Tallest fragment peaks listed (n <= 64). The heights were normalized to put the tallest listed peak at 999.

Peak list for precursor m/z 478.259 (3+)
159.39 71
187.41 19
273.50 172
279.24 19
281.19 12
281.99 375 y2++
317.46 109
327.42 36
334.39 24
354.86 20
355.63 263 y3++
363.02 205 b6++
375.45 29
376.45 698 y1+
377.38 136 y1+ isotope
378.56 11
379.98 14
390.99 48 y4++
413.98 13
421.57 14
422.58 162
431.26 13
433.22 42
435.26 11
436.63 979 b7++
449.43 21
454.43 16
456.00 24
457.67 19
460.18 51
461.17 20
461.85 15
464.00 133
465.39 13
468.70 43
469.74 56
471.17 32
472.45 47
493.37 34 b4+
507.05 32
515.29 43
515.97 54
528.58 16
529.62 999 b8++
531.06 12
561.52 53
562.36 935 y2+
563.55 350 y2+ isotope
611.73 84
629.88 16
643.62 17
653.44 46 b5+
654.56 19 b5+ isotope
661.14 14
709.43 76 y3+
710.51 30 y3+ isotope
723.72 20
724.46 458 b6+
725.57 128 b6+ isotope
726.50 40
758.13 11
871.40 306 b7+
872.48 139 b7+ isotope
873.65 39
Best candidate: HELIC[+57.0215]AFWK[+229.1629] (strong, 95%)
Modified residues: carbamidomethylation on C5 and a TMT 6/10/11-plex tag on K9; Chemical formula: C65[13C]4H102N15[15N]O15S; Calculated mass: 1431.7536 Da; Share of listed intensity explained: 78%; Bonds covered: 5 of 8; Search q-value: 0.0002; Protein match: Adhesion G protein-coupled receptor E5 (Adgre5, Q9Z0M6); Organism: Mus musculus

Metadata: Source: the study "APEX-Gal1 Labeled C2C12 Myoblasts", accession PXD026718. Organism: Mus musculus. Recorded for this sample: strain: C2C12; material: myoblast cells; treatment: APEX-galectin-1 proximity labeling; extract: streptavidin enrichment of biotinylated proteins. Digestion: trypsin. The measurements used Orbitrap Fusion as the mass spectrometer and CID for fragmentation. Low-resolution MS/MS; allow 0.5 m/z on fragment masses.